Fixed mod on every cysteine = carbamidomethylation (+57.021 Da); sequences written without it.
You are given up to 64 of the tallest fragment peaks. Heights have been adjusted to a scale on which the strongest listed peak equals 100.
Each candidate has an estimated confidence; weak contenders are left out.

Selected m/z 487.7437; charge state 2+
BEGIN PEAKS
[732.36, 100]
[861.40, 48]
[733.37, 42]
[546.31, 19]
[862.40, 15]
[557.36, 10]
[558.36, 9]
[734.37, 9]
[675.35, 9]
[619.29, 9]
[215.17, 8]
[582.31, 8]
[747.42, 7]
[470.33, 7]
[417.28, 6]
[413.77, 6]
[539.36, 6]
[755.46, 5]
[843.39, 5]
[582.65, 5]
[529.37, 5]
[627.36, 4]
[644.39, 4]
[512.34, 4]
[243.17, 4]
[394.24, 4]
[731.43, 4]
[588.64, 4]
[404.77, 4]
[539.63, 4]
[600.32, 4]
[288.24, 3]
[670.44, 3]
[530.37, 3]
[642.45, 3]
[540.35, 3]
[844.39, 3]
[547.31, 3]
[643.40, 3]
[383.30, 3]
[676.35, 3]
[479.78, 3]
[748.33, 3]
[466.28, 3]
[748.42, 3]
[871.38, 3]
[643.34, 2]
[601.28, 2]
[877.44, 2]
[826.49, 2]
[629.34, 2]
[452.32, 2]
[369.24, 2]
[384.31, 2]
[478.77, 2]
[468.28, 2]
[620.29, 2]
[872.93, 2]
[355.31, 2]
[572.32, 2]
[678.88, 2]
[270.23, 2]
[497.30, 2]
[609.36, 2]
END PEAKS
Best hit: LEGEEERL
Confidence in the match: firm, 99%
Mods: none
Calculated monoisotopic mass: 973.4716 Da
Mass error: +1.2 ppm
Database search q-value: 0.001
Residues the ladder does not order: R7-L8
Fragment annotation: 732.36 y6 | 861.40 y7 | 733.37 y6 isotope | 546.31 y4 | 862.40 y7 isotope | 675.35 y5 | 215.17 a2 | 417.28 y3 | 243.17 b2 | 288.24 y2 | 547.31 y4 isotope | 676.35 y5 isotope | 270.23 y2-18

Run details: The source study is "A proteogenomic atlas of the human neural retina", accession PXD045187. Sample source (organism): Homo sapiens. The sample: material: neural retina; clinical group: healthy (no visual impairment). Peptides were produced with chymotrypsin as the protease. Spectrometer: timsTOF Pro 2. MS2 resolution: low (0.5 m/z tolerance).